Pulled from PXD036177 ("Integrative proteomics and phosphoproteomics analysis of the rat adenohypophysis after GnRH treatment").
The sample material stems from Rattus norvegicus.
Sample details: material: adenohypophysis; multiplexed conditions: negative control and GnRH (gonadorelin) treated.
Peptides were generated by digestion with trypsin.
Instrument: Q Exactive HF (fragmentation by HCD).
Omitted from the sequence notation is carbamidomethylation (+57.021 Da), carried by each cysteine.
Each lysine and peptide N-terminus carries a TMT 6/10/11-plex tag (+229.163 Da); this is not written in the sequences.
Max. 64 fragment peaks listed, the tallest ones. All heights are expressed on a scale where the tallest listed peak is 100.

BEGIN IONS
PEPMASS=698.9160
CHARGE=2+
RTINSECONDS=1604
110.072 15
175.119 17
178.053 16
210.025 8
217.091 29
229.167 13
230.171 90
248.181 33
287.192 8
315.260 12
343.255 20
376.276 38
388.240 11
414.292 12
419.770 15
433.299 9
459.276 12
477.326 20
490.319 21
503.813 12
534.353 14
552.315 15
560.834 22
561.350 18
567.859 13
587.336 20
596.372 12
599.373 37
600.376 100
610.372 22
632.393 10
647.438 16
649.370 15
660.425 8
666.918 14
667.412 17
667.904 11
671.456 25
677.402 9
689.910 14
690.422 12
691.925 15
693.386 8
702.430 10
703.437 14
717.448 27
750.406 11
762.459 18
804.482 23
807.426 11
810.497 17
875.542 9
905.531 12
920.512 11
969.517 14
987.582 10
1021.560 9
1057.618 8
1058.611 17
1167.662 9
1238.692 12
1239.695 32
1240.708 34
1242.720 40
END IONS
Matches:
- GTAQYGITK, almost certain
Modified residues: only the fixed ones
Chemical formula: C57[13C]8H107N13[15N]2O18
Theoretical neutral mass: 1395.8128 Da
Precursor error: +3.4 ppm
Share of listed intensity explained: 24%
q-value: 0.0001
Source protein: Cathepsin F (Ctsf, Q499S6)
Species: Rattus norvegicus
Measured neutral mass: 1395.817 Da
Peaks accounted for: 230.17 cleaved tag, 287.19 b1, 376.28 y1, 388.24 b2, 459.28 b3, 477.33 y2, 587.34 b4, 647.44 y4, 689.91 p-H2O^2, 750.41 b5, 807.43 b6, 810.50 y5, 920.51 b7, 1021.56 b8